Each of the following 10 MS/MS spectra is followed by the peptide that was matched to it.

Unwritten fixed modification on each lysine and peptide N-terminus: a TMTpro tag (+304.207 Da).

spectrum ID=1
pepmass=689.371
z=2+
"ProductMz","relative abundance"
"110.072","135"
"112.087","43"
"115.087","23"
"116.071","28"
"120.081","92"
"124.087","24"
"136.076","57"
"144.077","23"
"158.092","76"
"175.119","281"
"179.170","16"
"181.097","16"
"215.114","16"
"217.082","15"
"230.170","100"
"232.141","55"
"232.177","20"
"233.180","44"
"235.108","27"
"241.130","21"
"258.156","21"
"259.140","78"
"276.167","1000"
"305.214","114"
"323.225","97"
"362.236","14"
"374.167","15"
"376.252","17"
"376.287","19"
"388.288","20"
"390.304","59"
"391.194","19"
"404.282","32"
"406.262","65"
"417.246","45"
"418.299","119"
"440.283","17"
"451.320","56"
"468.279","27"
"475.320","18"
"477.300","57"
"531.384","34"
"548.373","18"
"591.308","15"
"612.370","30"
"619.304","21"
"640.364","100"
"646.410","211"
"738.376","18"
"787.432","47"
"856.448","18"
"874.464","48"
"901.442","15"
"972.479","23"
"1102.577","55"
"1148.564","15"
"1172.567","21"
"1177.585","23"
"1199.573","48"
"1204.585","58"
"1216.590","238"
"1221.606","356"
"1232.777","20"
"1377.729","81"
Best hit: TAYFSLDTR
P(correct): 99%
Theoretical neutral mass: 1376.7261 Da | Protein's organism: Homo sapiens
Marked peaks: 276.17 y2, 175.12 y1, 305.21 tag ion, 640.36 b3, 120.08 F immonium, 1377.73 precursor, 259.14 y2-NH3, 158.09 y1-NH3, 406.26 b1, 477.30 b2, 136.08 Y immonium, 1102.58 b7, 874.46 b5, 787.43 b4, 112.09 R-NH3 immonium, 612.37 a3, 235.11 int. AY, 972.48 y8, 258.16 y2-H2O, 391.19 y3, 738.38 y6, 856.45 b5-H2O, 901.44 y7, 374.17 y3-NH3, 217.08 int. DT, 591.31 y5

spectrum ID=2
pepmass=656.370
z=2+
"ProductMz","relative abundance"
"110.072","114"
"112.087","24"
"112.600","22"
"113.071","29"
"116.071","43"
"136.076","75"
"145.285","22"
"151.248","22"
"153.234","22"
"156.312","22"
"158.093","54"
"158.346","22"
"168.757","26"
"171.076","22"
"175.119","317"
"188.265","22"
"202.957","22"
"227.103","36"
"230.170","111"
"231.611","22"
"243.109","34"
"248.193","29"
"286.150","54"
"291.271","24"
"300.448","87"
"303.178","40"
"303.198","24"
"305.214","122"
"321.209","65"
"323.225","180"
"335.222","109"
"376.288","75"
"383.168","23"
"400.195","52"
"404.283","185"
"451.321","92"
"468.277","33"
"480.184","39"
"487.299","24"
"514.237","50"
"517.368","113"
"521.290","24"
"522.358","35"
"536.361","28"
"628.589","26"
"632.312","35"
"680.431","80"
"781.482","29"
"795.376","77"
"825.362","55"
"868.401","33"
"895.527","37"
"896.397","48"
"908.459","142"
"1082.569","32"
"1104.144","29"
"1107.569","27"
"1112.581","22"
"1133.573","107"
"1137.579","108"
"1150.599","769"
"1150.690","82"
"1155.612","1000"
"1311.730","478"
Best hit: VIYTNNQR
P(correct): 99%
Theoretical neutral mass: 1310.7267 Da | Protein's organism: Homo sapiens
Marked peaks: 1311.73 precursor, 175.12 y1, 404.28 b1, 908.46 y7, 305.21 tag ion, 517.37 b2, 680.43 b3, 795.38 y6, 376.29 a1, 136.08 Y immonium, 286.15 y2-NH3, 158.09 y1-NH3, 400.20 y3-NH3, 514.24 y4-NH3, 303.18 y2, 895.53 b5, 632.31 y5, 781.48 b4, 112.09 R-NH3 immonium

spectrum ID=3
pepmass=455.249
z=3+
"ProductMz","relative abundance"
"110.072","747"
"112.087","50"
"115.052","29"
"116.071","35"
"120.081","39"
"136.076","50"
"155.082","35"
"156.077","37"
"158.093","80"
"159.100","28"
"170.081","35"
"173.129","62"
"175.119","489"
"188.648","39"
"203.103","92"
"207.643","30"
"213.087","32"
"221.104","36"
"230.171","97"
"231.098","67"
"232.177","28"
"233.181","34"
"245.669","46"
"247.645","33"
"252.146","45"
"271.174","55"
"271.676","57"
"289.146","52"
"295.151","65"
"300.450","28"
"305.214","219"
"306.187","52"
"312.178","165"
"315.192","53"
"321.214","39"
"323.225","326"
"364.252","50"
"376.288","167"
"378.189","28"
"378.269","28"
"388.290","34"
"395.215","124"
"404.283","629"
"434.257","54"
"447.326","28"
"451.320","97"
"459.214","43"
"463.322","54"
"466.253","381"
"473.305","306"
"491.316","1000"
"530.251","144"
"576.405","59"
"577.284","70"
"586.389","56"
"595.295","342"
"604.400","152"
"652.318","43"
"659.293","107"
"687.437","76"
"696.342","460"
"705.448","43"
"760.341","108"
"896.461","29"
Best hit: VSITEAM[+15.9949]HR
P(correct): 99%
Theoretical neutral mass: 1362.7250 Da | Protein's organism: Homo sapiens
Marked peaks: 491.32 b2, 110.07 H immonium, 404.28 b1, 175.12 y1, 696.34 y6-CH4SO, 466.25 y4-CH4SO, 595.30 y5-CH4SO, 473.31 b2-H2O, 305.21 tag ion, 376.29 a1, 312.18 y2, 604.40 b3, 530.25 y4, 395.22 y3-CH4SO, 760.34 y6, 659.29 y5, 203.10 int. TE-CO, 158.09 y1-NH3, 687.44 b4-H2O, 231.10 int. TE, 295.15 y2-NH3, 576.41 a3, 586.39 b3-H2O, 463.32 a2, 112.09 R-NH3 immonium, 705.45 b4, 459.21 y3, 213.09 int. TE-H2O, 896.46 y8-CH4SO

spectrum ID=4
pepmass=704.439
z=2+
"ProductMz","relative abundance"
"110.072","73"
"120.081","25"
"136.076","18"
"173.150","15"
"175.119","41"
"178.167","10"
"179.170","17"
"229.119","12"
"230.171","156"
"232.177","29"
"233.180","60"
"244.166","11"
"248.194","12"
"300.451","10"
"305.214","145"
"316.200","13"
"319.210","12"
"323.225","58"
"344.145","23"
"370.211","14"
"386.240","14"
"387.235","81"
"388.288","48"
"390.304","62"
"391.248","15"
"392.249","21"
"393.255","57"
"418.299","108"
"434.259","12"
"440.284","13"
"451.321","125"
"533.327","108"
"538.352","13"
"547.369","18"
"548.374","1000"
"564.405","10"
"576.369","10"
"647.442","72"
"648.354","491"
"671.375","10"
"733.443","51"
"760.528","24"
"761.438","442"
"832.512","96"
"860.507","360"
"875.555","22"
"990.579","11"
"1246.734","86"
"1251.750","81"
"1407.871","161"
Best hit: LDDLVPK
P(correct): 99%
Theoretical neutral mass: 1406.8630 Da | Protein's organism: Homo sapiens
Marked peaks: 548.37 y2, 648.35 b3, 761.44 b4, 860.51 b5, 1407.87 precursor, 305.21 tag ion, 451.32 y1, 418.30 b1, 533.33 b2, 832.51 a5, 647.44 y3, 390.30 a1, 733.44 a4, 760.53 y4, 344.15 int. DDL, 875.56 y5, 229.12 int. DL, 990.58 y6

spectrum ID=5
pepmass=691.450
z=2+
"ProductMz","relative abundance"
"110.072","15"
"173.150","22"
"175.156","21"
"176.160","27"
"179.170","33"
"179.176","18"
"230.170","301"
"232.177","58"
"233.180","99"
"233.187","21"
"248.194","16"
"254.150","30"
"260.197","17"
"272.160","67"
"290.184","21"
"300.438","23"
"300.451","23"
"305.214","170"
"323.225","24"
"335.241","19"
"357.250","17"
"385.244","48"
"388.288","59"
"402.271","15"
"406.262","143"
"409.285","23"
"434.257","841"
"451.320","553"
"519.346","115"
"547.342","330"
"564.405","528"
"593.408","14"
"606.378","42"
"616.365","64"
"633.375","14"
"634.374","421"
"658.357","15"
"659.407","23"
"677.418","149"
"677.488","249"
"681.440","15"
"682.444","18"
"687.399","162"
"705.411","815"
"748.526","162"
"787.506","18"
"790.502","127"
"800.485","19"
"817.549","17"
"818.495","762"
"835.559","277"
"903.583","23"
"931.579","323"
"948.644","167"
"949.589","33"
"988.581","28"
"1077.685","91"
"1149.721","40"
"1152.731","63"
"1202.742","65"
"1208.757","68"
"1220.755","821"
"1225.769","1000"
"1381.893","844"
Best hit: EISAILK
P(correct): 85%
Close rivals: ELSAILK 15%
The I/L forms fit the peaks equally well.
Theoretical neutral mass: 1380.8837 Da
Marked peaks (top candidate): 1381.89 precursor, 434.26 b1, 705.41 b4, 818.50 b5, 451.32 y1, 564.41 y2, 634.37 b3, 547.34 b2, 931.58 b6, 835.56 y5, 677.49 y3, 305.21 tag ion, 948.64 y6, 748.53 y4, 687.40 b4-H2O, 677.42 a4, 406.26 a1, 790.50 a5, 519.35 a2, 272.16 int. ISA, 616.37 b3-H2O, 385.24 int. ISAI, 606.38 a3, 254.15 int. ISA-H2O, 903.58 a6, 800.49 b5-H2O, 682.44 precursor-H2O^2, 817.55 y5-H2O

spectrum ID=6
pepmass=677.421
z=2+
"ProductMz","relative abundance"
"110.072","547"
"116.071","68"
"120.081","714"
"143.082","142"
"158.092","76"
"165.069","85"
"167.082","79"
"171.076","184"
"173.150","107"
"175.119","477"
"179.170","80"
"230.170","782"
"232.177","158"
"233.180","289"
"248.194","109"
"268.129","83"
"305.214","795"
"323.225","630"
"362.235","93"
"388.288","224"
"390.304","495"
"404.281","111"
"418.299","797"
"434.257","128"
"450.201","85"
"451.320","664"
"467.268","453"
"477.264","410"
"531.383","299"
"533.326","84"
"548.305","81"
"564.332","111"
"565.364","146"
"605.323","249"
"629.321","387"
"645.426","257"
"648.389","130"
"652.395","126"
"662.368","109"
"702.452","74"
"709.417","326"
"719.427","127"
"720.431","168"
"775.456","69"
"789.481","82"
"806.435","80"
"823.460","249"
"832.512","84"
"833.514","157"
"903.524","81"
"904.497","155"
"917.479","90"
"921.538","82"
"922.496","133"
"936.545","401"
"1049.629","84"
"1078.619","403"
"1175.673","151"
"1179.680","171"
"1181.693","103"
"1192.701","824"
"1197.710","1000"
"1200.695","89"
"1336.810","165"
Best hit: ILNGSNK
P(correct): 98%
Theoretical neutral mass: 1352.8273 Da | Protein's organism: Homo sapiens
Marked peaks: 418.30 b1, 305.21 tag ion, 451.32 y1, 390.30 a1, 936.55 y6, 709.42 y4, 531.38 b2, 645.43 b3, 823.46 y5, 565.36 y2, 652.40 y3, 789.48 b5, 903.52 b6, 806.44 y5-NH3, 702.45 b4

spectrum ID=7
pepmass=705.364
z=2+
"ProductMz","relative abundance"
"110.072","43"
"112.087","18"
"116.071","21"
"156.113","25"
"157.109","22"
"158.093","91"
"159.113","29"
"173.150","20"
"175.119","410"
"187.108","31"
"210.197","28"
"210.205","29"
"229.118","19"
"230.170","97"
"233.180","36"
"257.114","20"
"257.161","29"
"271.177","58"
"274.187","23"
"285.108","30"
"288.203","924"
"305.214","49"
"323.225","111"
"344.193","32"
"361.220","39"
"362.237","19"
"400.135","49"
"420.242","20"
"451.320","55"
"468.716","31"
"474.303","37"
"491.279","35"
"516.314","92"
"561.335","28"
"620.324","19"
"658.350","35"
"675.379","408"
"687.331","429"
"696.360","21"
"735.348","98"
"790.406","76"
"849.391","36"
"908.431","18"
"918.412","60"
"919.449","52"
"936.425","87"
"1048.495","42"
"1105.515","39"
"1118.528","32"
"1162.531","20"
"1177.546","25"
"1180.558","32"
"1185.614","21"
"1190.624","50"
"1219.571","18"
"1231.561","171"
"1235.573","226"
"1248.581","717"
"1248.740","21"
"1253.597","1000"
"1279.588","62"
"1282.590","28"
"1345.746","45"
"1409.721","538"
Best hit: GEEDNSLSVR
P(correct): 99%
Theoretical neutral mass: 1408.7119 Da | Protein's organism: Homo sapiens
Marked peaks: 1409.72 precursor, 175.12 y1, 675.38 y6, 735.35 b4, 158.09 y1-NH3, 936.43 b6, 790.41 y7, 918.41 b6-H2O, 919.45 y8, 305.21 tag ion, 1048.50 y9, 361.22 y3, 474.30 y4, 849.39 b5, 658.35 y6-NH3, 491.28 b2, 344.19 y3-NH3, 1118.53 b8-H2O, 257.16 y2-NH3, 561.34 y5, 274.19 y2, 157.11 y1-H2O, 696.36 precursor-H2O^2, 620.32 b3, 362.24 b1, 112.09 R-NH3 immonium, 908.43 a6

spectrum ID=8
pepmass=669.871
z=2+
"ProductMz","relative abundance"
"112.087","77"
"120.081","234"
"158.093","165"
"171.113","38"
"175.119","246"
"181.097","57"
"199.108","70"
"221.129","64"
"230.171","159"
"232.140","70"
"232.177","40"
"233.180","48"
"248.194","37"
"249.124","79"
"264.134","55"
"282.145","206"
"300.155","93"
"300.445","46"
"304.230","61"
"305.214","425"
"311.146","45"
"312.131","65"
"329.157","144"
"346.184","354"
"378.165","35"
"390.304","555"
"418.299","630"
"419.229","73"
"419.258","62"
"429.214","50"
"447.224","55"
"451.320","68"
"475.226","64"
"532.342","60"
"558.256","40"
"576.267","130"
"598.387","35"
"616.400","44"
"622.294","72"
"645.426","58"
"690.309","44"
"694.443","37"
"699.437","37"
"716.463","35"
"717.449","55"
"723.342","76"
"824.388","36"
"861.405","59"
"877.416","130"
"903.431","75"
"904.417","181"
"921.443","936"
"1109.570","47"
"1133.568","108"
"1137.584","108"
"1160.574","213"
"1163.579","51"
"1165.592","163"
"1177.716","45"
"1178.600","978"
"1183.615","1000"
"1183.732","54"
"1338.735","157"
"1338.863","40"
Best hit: IPTTFENGR
P(correct): 99%
Theoretical neutral mass: 1337.7264 Da | Protein's organism: Homo sapiens
Marked peaks: 921.44 y8, 418.30 b1, 390.30 a1, 305.21 tag ion, 346.18 y3, 175.12 y1, 120.08 F immonium, 282.15 int. PTT-H2O, 904.42 y8-NH3, 158.09 y1-NH3, 1338.74 precursor, 329.16 y3-NH3, 576.27 int. PTTFE, 300.16 int. PTT, 249.12 int. TF, 112.09 R-NH3 immonium, 723.34 y6, 903.43 y8-H2O, 622.29 y5, 199.11 int. PT, 232.14 y2, 221.13 int. TF-CO, 475.23 y4, 181.10 int. PT-H2O, 447.22 int. PTTF, 717.45 b4, 690.31 int. PTTFEN, 616.40 b3, 171.11 int. PT-CO, 699.44 b4-H2O, 824.39 y7, 378.17 int. TFE, 598.39 b3-H2O

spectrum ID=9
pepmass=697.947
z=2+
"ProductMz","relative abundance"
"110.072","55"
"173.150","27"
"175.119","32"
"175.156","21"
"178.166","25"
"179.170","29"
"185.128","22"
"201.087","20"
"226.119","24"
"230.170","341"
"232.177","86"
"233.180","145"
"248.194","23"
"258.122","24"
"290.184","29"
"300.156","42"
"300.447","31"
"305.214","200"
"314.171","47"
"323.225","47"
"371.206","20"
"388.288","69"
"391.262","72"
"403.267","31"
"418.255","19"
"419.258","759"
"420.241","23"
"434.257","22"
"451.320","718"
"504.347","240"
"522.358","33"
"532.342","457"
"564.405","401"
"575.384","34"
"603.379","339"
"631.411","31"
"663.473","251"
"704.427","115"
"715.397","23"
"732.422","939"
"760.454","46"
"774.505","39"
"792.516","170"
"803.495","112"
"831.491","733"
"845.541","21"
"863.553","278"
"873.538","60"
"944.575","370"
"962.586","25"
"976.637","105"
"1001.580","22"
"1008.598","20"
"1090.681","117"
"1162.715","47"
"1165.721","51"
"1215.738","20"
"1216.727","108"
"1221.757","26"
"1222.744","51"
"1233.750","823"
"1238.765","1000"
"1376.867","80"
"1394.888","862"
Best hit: NIAEVIK
P(correct): 99%
Theoretical neutral mass: 1393.8790 Da | Protein's organism: Homo sapiens
Marked peaks: 732.42 b4, 1394.89 precursor, 419.26 b1, 831.49 b5, 451.32 y1, 532.34 b2, 564.41 y2, 944.58 b6, 603.38 b3, 863.55 y5, 663.47 y3, 504.35 a2, 305.21 tag ion, 792.52 y4, 704.43 a4, 803.50 a5, 976.64 y6, 391.26 a1, 314.17 int. IAE, 300.16 int. AEV, 774.51 y4-H2O, 575.38 a3, 715.40 b4-NH3, 185.13 int. IA, 845.54 y5-H2O, 201.09 int. AE

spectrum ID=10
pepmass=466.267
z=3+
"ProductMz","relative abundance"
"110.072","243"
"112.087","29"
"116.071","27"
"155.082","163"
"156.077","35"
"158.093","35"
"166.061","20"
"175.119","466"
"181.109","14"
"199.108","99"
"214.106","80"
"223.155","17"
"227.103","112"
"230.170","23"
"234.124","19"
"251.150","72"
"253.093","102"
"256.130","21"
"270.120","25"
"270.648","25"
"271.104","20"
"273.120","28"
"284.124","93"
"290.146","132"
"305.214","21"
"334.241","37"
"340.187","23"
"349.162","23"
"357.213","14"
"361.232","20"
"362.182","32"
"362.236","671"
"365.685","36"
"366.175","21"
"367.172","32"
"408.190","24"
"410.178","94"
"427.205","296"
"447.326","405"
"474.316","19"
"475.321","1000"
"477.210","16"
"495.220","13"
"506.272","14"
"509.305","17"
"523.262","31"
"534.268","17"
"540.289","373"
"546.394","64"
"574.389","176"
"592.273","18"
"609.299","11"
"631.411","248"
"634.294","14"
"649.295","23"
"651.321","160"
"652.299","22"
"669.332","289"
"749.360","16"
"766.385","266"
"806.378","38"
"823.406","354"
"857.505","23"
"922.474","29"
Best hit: GLVGPELHDR
P(correct): 99%
Theoretical neutral mass: 1395.7795 Da | Protein's organism: Homo sapiens
Marked peaks: 475.32 b2, 362.24 b1, 175.12 y1, 447.33 a2, 540.29 y4, 823.41 y7, 427.21 y3, 669.33 y5, 766.39 y6, 631.41 b4, 110.07 H immonium, 574.39 b3, 155.08 int. GP, 651.32 y5-H2O, 290.15 y2, 227.10 int. PE, 253.09 int. HD, 199.11 int. PE-CO, 410.18 y3-NH3, 284.12 int. GPE, 214.11 y3^2, 251.15 int. LH, 546.39 a3, 806.38 y7-NH3, 334.24 a1, 158.09 y1-NH3, 523.26 y4-NH3, 112.09 R-NH3 immonium, 922.47 y8, 273.12 y2-NH3, 270.65 y4^2, 340.19 int. PEL, 857.51 b6, 652.30 y5-NH3, 305.21 tag ion, 366.18 int. LHD, 592.27 int. PELHD, 223.16 int. LH-CO, 749.36 y6-NH3, 495.22 int. ELHD

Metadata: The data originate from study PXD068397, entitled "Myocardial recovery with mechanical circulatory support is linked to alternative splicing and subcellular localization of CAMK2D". The sample was taken from Homo sapiens. Digestion protease: trypsin. Mass spectrometer used: Q Exactive HF-X. Charge deconvolution was applied to those fragments whose charge was readable.